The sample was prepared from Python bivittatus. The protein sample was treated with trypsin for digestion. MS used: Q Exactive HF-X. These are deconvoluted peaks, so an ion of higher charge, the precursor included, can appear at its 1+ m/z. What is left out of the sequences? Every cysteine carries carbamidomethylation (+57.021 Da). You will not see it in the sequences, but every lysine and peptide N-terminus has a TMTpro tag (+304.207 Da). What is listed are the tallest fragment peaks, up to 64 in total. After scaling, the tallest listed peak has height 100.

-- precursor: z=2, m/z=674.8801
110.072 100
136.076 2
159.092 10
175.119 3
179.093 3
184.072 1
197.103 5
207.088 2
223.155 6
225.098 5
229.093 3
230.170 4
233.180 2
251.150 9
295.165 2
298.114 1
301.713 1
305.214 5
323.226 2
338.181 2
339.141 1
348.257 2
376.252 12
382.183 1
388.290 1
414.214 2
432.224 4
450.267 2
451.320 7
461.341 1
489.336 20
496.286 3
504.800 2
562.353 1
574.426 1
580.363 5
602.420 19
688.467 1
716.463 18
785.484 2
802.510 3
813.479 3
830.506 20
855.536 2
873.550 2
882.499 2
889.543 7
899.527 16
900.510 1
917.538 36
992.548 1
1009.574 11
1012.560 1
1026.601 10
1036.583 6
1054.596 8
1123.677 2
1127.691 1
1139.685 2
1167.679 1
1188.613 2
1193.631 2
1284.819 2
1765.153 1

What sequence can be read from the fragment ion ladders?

The precursor sits at m/z 674.8801 with charge 2+, so the neutral mass is 1347.746 Da.

b ladder as read from the N-terminus, with a proton (1.007) as the base:
b1 376.252: +375.245 = A with the terminal +304.21
b2 489.336: +113.084 = L/I
b3 602.420: +113.084 = L/I
b4 716.463: +114.043 = N
b5 830.506: +114.043 = N
b6 917.538: +87.032 = S
b7 1054.596: +137.058 = H
b8 1167.679: +113.083 = L/I
Delta (MH+ - H2O - last b): 163.06 = Y

Result: ALLNNSHLY, 1347.747 Da (calculated). The mass differences alone cannot distinguish L from I.

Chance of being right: 99%
Explained peaks:
110.072 → imm H
136.076 → imm Y
197.103 → int(SH-CO)
207.088 → int(SH-H2O)
223.155 → int(HL-CO)
225.098 → int(SH)
229.093 → int(NN)
251.150 → int(HL)
295.165 → y2
305.214 → whole tag
338.181 → int(SHL)
339.141 → int(NSH)
348.257 → a1
376.252 → b1
414.214 → y3-H2O
432.224 → y3
461.341 → a2
489.336 → b2
574.426 → a3
602.420 → b3
688.467 → a4
716.463 → b4
802.510 → a5
813.479 → b5-NH3
830.506 → b5
889.543 → a6
899.527 → b6-H2O
900.510 → b6-NH3
917.538 → b6
1026.601 → a7
1036.583 → b7-H2O
1054.596 → b7
1139.685 → a8
1167.679 → b8